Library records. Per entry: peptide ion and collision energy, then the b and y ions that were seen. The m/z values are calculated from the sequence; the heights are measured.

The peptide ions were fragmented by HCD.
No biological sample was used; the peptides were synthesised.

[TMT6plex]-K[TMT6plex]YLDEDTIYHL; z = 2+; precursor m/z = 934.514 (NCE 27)
1599.867 = 26 "b9"
1436.804 = 22 "b8"
1323.720 = 6 "b7"
1222.672 = 13 "b6"
1107.645 = 4 "b5"
978.602 = 18 "b4"
890.425 = 12 "y7"
868.967 = 100 "b10++"
863.576 = 4 "b3"
800.437 = 87 "b9++"
761.383 = 4 "y6"
718.906 = 40 "b8++"
662.363 = 14 "b7++"
646.356 = 13 "y5"
611.840 = 9 "b6++"
587.428 = 5 "b1"
545.308 = 3 "y4"
432.224 = 32 "y3"
269.161 = 68 "y2"

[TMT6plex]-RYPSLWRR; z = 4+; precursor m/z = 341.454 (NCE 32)
846.503 = 2 "b5"
733.419 = 4 "b4"
717.415 = 5 "y5"
630.383 = 3 "y4"
517.299 = 10 "y3"
516.795 = 7 "b6++"
489.269 = 21 "y7++"
423.755 = 13 "b5++"
407.738 = 100 "y6++"
396.900 = 13 "b7+++"
386.271 = 9 "b1"
367.213 = 52 "b4++"
359.211 = 57 "y5++"
331.220 = 2 "y2"
323.697 = 6 "b3++"
315.695 = 12 "y4++"
275.171 = 22 "b2++"
272.161 = 8 "y6+++"
259.153 = 8 "y3++"
193.639 = 54 "b1++"
175.119 = 90 "y1"
166.114 = 2 "y2++"

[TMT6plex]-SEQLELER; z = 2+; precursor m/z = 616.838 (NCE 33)
1058.557 = 15 "b7"
929.514 = 8 "b6"
816.430 = 31 "b5"
687.387 = 15 "b4"
574.303 = 15 "b3"
446.245 = 15 "b2"
417.246 = 31 "y3"
317.202 = 8 "b1"
175.119 = 100 "y1"

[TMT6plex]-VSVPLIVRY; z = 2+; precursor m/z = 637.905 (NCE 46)
946.572 = 7 "y8"
859.540 = 2 "y7"
838.560 = 5 "b6"
760.472 = 10 "y6"
725.476 = 38 "b5"
663.419 = 2 "y5"
612.392 = 10 "b4"
550.335 = 3 "y4"
515.339 = 100 "b3"
437.251 = 6 "y3"
416.271 = 60 "b2"
338.182 = 8 "y2"
329.239 = 31 "b1"
182.081 = 1 "y1"

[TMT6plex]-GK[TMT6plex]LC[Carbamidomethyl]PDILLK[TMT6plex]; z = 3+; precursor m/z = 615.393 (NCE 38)
1355.812 = 1 "b8"
1242.728 = 1 "b7"
1200.722 = 2 "y8"
1129.644 = 5 "b6"
1087.638 = 3 "y7"
927.608 = 14 "y6"
917.564 = 3 "b4"
830.555 = 4 "y5"
757.534 = 3 "b3"
734.952 = 7 "b9++"
715.528 = 20 "y4"
678.410 = 20 "b8++"
644.450 = 3 "b2"
621.868 = 25 "b7++"
602.444 = 22 "y3"
565.326 = 100 "b6++"
489.360 = 25 "y2"
459.286 = 25 "b4++"
379.270 = 6 "b3++"
376.276 = 24 "y1"
322.728 = 4 "b2++"
287.192 = 1 "b1"

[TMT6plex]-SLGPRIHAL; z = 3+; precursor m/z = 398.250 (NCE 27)
531.325 = 23 "b8++"
495.806 = 100 "b7++"
487.308 = 4 "b3"
430.286 = 2 "b2"
427.276 = 14 "b6++"
370.734 = 11 "b5++"
317.202 = 2 "b1"
203.139 = 12 "y2"
132.102 = 9 "y1"

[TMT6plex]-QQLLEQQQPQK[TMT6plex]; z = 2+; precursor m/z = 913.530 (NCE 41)
1227.689 = 1 "y8"
1225.674 = 3 "b8"
1097.615 = 12 "b7"
985.563 = 3 "y6"
969.557 = 20 "b6"
857.504 = 4 "y5"
841.498 = 35 "b5"
729.446 = 6 "y4"
712.456 = 47 "b4"
601.387 = 93 "y3"
599.371 = 70 "b3"
504.334 = 13 "y2"
486.287 = 100 "b2"
376.276 = 51 "y1"
358.229 = 71 "b1"

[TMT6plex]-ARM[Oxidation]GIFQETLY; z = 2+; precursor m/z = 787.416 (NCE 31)
1392.751 = 2 "b10"
1279.667 = 10 "b9"
1273.625 = 1 "y10"
1178.619 = 10 "b8"
1049.576 = 4 "b7"
921.518 = 5 "b6"
800.383 = 1 "y6"
774.449 = 5 "b5"
696.879 = 48 "b10++"
661.365 = 1 "b4"
653.314 = 1 "y5"
640.337 = 100 "b9++"
604.344 = 2 "b3"
589.813 = 50 "b8++"
525.292 = 13 "b7++"
461.263 = 2 "b6++"
457.308 = 4 "b2"
396.213 = 1 "y3"
387.728 = 1 "b5++"
301.207 = 2 "b1"
295.165 = 13 "y2"
182.081 = 9 "y1"

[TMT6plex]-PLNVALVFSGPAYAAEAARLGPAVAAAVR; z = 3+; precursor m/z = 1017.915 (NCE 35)
1439.313 = 15 "b28++"
1389.779 = 12 "b27++"
1363.261 = 14 "y28++"
1354.260 = 11 "b26++"
1306.719 = 51 "y27++"
1283.223 = 5 "b24++"
1249.698 = 46 "y26++"
1233.689 = 5 "b23++"
1227.730 = 15 "b10"
1200.163 = 100 "y25++"
1170.708 = 19 "b9"
1164.645 = 54 "y24++"
1149.644 = 8 "b21++"
1121.133 = 4 "b20++"
1108.103 = 62 "y23++"
1083.676 = 26 "b8"
1064.591 = 12 "b19++"
1058.568 = 66 "y22++"
985.034 = 34 "y21++"
941.518 = 30 "y20++"
936.608 = 62 "b7"
924.562 = 23 "y10"
913.008 = 15 "y19++"
837.540 = 69 "b6"
811.478 = 26 "y9"
754.457 = 11 "y8"
747.431 = 7 "y16++"
724.456 = 54 "b5"
711.912 = 4 "y15++"
676.394 = 4 "y14++"
653.418 = 46 "b4"
611.873 = 28 "y13++"
586.367 = 4 "y6"
576.354 = 4 "y12++"
554.350 = 62 "b3"
487.299 = 5 "y5"
440.307 = 34 "b2"
416.262 = 5 "y4"
327.223 = 4 "b1"
274.187 = 5 "y2"
175.119 = 51 "y1"

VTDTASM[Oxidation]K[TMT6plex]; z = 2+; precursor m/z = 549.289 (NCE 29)
897.455 = 32 "y6"
782.428 = 19 "y5"
681.380 = 43 "y4"
610.343 = 100 "y3"
523.311 = 31 "y2"
499.755 = 11 "y7++"
488.235 = 11 "b5"
449.231 = 9 "y6++"
417.198 = 16 "b4"
391.718 = 9 "y5++"
376.276 = 25 "y1"
341.194 = 13 "y4++"
316.150 = 9 "b3"
201.123 = 22 "b2"

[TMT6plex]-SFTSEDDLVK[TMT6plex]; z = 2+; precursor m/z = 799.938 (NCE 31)
1282.673 = 17 "y9"
1223.599 = 39 "b9"
1135.604 = 23 "y8"
1124.531 = 28 "b8"
1034.557 = 24 "y7"
1011.447 = 86 "b7"
947.525 = 12 "y6"
896.420 = 56 "b6"
818.482 = 24 "y5"
781.393 = 20 "b5"
703.455 = 62 "y4"
652.350 = 12 "b4"
588.428 = 100 "y3"
565.318 = 27 "b3"
475.344 = 27 "y2"
464.271 = 26 "b2"
376.276 = 90 "y1"
317.202 = 32 "b1"

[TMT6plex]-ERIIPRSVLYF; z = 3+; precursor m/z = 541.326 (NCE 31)
1107.656 = 13 "y9"
994.572 = 6 "y8"
881.488 = 17 "y7"
728.945 = 73 "b10++"
647.414 = 100 "b9++"
632.382 = 13 "y10++"
590.872 = 21 "b8++"
515.314 = 2 "b2"
497.822 = 6 "b6++"
371.245 = 8 "b4++"
359.213 = 3 "b1"
329.150 = 33 "y2"
314.703 = 5 "b3++"
258.161 = 29 "b2++"
166.086 = 63 "y1"